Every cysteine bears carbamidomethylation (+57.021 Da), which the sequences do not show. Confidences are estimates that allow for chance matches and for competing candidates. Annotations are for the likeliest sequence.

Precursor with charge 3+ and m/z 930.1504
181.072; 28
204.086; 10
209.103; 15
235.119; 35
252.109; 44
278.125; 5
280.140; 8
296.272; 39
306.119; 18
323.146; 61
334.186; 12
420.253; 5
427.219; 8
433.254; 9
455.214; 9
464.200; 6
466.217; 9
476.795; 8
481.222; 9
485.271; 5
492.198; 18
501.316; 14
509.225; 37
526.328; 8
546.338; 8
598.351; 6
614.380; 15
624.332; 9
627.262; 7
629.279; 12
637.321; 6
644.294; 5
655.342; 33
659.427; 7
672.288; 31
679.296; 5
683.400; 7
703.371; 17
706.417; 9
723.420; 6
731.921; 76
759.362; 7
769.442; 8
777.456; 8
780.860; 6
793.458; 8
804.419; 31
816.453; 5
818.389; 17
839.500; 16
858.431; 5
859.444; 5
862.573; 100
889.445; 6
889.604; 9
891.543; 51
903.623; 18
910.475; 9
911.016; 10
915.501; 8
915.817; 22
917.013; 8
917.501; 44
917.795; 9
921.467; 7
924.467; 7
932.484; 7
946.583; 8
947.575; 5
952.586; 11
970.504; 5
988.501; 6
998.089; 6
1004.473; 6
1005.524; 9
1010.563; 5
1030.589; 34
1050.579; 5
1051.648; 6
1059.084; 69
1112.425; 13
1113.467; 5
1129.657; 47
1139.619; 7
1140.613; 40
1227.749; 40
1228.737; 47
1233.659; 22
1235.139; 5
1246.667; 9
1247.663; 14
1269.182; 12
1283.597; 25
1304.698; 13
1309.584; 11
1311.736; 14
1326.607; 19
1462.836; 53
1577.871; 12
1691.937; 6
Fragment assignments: 501.316 y4; 703.371 y6 +SD; 804.419 y7 +T; 917.501 y8 +L; 1030.589 y9 +L; 1129.657 y10 +V; 1228.737 y11 +V; 683.400 y12(2+) +H; 1462.836 y13 +P; 731.921 y13(2+); 1577.871 y14 +D; 1010.563 y18(2+); 1059.084 y19(2+) +P; 1140.613 y20(2+) +Y; 1233.659 y21(2+) +W; 1269.182 y22(2+) +A; 1304.698 y23(2+) +A; 181.072 b1 +[+43.0058]-H; 252.109 b2 +A; 323.146 b3 +A; 509.225 b4 +W; 672.288 b5 +Y; 1326.607 b11; 780.860 b13(2+) +PH; 1050.579 y19-NH3(2+); 644.294 a5; 924.467 p-NH3(3+); 235.119 int PH; 334.186 int PHV; 427.219 int PSEI; 433.254 int PHVV; 546.338 int PHVVL; 659.427 int PHVVLL
Ranked matches:
  [+43.0058]-HAAWYPSEILDPHVVLLTSDNVIR (0.99)
Monoisotopic mass: 2787.4344 Da
Precursor error: -1.8 ppm
From protein: Nuclear pore complex protein Nup88 (NUP88, Q99567)
Position in protein: 175-198
Order not shown by the fragments: S7-L10, S19-D20, N21-R24

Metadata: The sample was prepared from Homo sapiens. Experimental condition: strain: BT-474; material: cultured breast cancer cells; extract: full proteome, hydrophilic strong anion exchange fractionation; fraction: 21. The digesting enzyme was trypsin. Fragmentation type: HCD.